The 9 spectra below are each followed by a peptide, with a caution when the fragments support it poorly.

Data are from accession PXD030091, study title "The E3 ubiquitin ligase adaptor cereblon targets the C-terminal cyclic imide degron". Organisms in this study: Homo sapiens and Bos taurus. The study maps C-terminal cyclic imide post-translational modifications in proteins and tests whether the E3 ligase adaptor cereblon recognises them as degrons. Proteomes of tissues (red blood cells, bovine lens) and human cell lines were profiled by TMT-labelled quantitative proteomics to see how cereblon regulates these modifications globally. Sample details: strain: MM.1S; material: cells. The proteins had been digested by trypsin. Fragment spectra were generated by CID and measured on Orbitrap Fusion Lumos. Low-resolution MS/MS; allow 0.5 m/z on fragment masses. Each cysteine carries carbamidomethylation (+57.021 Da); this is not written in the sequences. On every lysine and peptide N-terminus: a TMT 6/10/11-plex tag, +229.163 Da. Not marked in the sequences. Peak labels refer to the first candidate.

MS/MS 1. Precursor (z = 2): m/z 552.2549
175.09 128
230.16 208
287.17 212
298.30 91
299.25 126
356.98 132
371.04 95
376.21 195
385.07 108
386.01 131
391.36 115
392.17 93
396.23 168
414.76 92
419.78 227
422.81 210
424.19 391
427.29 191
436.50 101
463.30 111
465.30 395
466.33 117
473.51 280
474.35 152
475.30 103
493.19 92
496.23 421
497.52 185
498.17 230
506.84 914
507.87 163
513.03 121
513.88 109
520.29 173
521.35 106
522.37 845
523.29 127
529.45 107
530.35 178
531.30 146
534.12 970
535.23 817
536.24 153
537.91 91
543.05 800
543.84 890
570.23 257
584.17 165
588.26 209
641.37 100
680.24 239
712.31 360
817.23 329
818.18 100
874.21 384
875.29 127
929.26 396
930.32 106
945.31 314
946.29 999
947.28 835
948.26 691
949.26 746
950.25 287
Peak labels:
y1 +R: 175.09
y3 +CG: 392.17
y4 +Q: 520.29
y5 +C: 680.24
y6 +H: 817.23
b1 +G: 287.17
b2 +H: 424.19
b3 +C: 584.17
b4 +Q: 712.31
b6 +CG: 929.26
b6++: 465.30
a2: 396.23
p-H2O++: 543.05
y6 isotope: 818.18
b6 isotope: 930.32
Peptide call: GHCQCGR [70%]

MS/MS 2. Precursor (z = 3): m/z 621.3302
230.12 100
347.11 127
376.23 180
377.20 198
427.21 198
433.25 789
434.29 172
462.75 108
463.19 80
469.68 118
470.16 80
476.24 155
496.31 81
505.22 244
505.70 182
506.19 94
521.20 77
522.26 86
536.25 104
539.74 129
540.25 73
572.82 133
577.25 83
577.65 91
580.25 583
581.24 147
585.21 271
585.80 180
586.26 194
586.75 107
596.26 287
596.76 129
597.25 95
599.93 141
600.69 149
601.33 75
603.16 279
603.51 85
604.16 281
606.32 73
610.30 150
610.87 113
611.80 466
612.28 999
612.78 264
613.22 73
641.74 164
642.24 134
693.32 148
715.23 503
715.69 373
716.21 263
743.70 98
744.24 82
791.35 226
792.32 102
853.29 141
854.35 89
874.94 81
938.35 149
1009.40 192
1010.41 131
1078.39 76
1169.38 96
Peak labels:
y1 +K: 376.23
y2 +G: 433.25
y3 +M(+15.99): 580.25
y4 +L: 693.32
y5 +C: 853.29
y5++: 427.21
y6++ +A: 462.75
y7++ +F: 536.25
b5: 791.35
b6 +F: 938.35
b6++: 469.68
b7 +A: 1009.40
b7++: 505.22
b8++ +C: 585.21
b9++ +L: 641.74
b10++ +M(+15.99): 715.23
b11++ +G: 743.70
b7-H2O++: 496.31
y4++ or b4++: 347.11
y2 isotope: 434.29
y3 isotope: 581.24
b5 isotope: 792.32
y5 isotope: 854.35
b7 isotope: 1010.41
Peptide call: MVMTVFACLM(+15.99)GK [99%]

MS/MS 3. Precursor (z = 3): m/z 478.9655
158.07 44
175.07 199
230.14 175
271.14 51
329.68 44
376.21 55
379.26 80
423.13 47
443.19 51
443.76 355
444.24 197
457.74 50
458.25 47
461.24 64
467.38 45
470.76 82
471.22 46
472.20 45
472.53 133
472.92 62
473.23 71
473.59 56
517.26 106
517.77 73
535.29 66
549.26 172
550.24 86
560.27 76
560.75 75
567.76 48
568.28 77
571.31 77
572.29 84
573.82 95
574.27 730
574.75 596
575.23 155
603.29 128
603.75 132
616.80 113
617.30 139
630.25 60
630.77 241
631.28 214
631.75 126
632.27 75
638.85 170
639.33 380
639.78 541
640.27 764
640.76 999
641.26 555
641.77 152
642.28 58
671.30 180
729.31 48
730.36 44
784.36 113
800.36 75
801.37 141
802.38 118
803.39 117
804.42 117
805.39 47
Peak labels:
y1 +R: 175.07
y4 +FNI: 549.26
y7++ +KVE: 567.76
b4++: 443.76
b5++ +F: 517.26
b6++ +N: 574.27
b7++ +I: 630.77
y1-NH3: 158.07
y2-NH3: 271.14
b3++ or y7+++: 379.26
Peptide call: AKVEFNIR [90%]

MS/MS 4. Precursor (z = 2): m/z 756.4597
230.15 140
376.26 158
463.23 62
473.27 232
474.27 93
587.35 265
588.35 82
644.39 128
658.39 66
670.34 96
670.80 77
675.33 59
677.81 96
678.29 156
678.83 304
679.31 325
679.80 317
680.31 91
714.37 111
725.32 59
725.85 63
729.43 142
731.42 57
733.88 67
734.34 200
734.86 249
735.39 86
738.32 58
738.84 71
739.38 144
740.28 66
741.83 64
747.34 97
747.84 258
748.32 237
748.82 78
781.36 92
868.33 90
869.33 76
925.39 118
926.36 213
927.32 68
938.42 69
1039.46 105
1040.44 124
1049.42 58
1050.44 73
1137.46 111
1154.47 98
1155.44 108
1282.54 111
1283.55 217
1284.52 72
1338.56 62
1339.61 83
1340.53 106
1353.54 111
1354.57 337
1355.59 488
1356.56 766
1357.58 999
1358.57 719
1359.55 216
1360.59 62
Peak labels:
y1 +K: 376.26
y2 +S: 463.23
y5 +GFN: 781.36
y6 +S: 868.33
b2 +GK: 644.39
b3 +S: 731.42
b6 +GFN: 1049.42
b3-NH3: 714.37
p-H2O++: 747.34
Peptide call: GKSGFNSK [50%]

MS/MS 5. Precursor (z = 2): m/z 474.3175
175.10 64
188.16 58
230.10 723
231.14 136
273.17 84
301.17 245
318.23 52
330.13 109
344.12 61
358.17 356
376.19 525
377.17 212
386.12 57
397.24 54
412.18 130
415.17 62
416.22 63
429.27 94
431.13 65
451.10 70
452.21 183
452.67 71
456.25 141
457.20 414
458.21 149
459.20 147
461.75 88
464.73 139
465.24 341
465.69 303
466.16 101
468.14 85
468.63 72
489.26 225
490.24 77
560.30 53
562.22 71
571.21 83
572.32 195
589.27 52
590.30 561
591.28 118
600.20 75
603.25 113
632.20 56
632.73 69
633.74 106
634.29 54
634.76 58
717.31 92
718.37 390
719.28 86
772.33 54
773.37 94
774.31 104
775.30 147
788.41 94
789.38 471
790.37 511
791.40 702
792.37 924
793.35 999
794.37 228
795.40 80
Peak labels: none
Peptide call: not identified

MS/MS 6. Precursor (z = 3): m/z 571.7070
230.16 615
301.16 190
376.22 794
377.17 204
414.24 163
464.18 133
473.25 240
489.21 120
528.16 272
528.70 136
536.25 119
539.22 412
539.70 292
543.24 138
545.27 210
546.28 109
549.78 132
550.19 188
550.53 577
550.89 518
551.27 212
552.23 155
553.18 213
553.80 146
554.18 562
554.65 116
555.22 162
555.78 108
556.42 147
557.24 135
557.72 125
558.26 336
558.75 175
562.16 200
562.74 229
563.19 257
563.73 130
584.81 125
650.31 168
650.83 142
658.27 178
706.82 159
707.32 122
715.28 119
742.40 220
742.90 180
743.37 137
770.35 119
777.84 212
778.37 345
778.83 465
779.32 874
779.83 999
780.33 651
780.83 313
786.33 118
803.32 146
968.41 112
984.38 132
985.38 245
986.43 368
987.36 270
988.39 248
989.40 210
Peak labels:
y1 +K: 376.22
y2 +P: 473.25
y6++: 528.70
y7++ +L: 584.81
y9++ +IM: 707.32
b1 +A: 301.16
b2 +I: 414.24
b3 +M: 545.27
b4 +L: 658.27
b6 +GA: 786.33
y1 isotope: 377.17
Peptide call: AIMLGAKPPK [90%]

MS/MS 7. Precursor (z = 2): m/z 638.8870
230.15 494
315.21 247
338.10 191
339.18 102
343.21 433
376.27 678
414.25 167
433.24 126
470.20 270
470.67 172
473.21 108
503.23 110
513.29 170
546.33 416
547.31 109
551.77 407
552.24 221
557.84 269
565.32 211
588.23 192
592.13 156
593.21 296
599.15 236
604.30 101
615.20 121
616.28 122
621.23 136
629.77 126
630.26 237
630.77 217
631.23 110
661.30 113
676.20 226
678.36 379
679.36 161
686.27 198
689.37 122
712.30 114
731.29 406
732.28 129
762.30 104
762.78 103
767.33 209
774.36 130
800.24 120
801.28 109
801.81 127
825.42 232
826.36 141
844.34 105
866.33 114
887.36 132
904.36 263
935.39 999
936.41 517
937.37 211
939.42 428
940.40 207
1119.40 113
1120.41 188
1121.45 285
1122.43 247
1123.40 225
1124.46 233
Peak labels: none
Peptide call: unidentified

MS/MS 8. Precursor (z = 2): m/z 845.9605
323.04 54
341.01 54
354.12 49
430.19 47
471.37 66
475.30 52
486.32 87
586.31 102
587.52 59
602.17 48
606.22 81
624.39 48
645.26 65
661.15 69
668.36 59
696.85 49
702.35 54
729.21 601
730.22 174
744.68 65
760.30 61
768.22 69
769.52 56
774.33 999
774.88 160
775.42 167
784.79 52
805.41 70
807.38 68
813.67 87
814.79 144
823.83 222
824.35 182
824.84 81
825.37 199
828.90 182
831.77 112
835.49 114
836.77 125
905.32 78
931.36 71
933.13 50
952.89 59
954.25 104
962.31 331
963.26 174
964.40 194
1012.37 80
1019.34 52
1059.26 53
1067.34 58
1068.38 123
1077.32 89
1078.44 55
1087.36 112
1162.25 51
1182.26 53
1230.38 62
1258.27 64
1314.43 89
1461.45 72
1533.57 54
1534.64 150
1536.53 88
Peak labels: none
Peptide call: no reliable match

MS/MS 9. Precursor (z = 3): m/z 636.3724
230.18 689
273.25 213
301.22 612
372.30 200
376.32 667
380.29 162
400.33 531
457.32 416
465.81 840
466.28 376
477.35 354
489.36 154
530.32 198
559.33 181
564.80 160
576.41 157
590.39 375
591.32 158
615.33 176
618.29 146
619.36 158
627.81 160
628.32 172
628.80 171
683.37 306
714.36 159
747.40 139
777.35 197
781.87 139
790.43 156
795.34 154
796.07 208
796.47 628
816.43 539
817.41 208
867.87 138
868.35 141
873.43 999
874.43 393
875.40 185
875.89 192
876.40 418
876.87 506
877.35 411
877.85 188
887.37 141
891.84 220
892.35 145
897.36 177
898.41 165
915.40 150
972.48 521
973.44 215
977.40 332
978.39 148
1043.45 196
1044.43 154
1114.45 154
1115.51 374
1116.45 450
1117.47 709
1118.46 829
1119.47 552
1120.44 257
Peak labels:
y1 +K: 376.32
y3 +SL: 576.41
y5 +GN: 747.40
y7 +ET: 977.40
y10++ +KLD: 781.87
b4++: 465.81
b5++ +E: 530.32
y3-NH3: 559.33
y2 or y7++: 489.36
y7 isotope: 978.39
Peptide call: DKLDETGNSLK [90%]